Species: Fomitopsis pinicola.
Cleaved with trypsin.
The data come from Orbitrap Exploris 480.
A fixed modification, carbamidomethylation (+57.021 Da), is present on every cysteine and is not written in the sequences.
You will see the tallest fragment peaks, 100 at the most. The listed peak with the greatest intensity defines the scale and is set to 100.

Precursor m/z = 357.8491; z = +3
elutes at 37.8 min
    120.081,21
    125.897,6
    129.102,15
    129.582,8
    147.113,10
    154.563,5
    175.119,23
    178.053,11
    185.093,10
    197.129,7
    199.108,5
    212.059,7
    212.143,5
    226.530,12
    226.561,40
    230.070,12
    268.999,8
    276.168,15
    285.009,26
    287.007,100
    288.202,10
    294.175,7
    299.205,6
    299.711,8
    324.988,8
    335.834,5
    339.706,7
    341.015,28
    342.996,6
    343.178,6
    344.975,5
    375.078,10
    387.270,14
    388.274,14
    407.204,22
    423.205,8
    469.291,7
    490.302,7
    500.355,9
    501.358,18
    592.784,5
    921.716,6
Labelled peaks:
175.12 y1 +R
276.17 y2 +T
407.20 y3 +M
423.21 b3 +KM[Oxidation]F
129.58 y2-H2O^2
120.08 imm. F
Match: KM[Oxidation]FEIMTR
Match confidence: 65%
Lower-ranked matches: KMFEIM[Oxidation]TR 35%
The fragments leave the site open.
Measured neutral mass: 1070.525 Da